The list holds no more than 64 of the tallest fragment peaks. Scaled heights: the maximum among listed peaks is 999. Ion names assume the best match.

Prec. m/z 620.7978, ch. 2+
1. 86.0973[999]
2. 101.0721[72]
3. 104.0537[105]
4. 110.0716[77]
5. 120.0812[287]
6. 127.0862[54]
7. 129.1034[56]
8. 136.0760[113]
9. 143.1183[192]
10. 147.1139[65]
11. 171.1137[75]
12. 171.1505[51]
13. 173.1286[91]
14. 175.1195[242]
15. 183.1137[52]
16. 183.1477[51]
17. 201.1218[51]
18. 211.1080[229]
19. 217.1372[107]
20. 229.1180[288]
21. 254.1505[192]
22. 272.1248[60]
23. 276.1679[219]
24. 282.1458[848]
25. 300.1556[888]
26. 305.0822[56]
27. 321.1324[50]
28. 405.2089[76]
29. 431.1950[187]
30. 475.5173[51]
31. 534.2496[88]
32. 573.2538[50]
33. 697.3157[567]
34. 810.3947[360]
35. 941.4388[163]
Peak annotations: {"175.12": "y1 +R", "276.17": "y2 +T", "405.21": "y3 +E", "534.25": "y4 +E", "697.32": "y5 +Y", "810.39": "y6 +I", "941.44": "y7 +M", "229.12": "b2 +[Formyl]-IS", "300.16": "b3 +A", "431.20": "b4 +M", "211.11": "b2-H2O", "282.15": "b3-H2O", "201.12": "a2", "86.10": "L/I immonium", "104.05": "M immonium", "136.08": "Y immonium"}
Best match: [Formyl]-ISAMIYEETR
Probability: 85%
Other possibilities: none
Modifications: formylation on the N-terminus
Theoretical neutral mass: 1239.5805 Da
Bond coverage: 8 of 9
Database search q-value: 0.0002
Protein match: Histone H4 (SMACR_02364, A0A8S8ZYB3)
Taxon: Sordaria macrospora
Measured neutral mass: 1239.581 Da

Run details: The biological material was derived from Sordaria macrospora. The sample: material: mycelium, biotin affinity-enriched proteins; medium: Biomalt maize medium. Proteolytic enzyme: trypsin. For these measurements the instrument was Q Exactive HF. Charge deconvolution was applied to those fragments whose charge was readable.